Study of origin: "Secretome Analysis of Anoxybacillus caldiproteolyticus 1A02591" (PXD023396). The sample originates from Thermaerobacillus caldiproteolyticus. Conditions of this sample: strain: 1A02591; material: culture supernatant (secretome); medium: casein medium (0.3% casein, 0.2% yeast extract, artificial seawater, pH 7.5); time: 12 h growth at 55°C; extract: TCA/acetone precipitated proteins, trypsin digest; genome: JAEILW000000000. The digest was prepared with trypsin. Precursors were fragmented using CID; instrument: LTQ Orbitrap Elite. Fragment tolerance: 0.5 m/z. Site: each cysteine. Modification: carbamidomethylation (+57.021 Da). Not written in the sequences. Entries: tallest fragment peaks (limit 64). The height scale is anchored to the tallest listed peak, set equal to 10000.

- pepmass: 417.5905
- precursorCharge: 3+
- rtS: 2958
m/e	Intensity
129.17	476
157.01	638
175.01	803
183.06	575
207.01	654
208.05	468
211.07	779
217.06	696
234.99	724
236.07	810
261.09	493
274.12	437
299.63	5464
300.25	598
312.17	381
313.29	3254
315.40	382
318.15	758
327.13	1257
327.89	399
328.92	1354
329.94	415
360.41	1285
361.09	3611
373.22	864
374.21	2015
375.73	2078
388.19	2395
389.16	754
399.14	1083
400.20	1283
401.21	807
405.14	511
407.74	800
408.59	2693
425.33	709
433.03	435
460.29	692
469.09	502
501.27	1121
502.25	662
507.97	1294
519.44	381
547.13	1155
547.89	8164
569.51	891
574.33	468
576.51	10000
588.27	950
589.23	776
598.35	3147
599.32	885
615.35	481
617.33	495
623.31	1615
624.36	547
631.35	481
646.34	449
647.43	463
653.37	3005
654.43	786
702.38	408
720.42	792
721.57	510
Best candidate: VGGTKPIPINVR (very strong, 99%)
PTMs: none
Theoretical neutral mass: 1249.7507 Da
Error: -0.8 ppm
Cleavages seen: 9 of 11
Order taken from the database: K5-I7
Fragment annotation: y1 (175.01) | y2 (274.12) | y3 (388.19) | y4 (501.27) | y5 (598.35) | y5^2 (299.63) | y8^3 (313.29) | y9^2 (519.44) | y10^2 (547.89) | y11^2 (576.51) | b7 (653.37) | b7^2 (327.13) | b8^2 (375.73) | a2 (129.17) | y3 13C (389.16) | y5 13C (599.32) | b7 13C (654.43)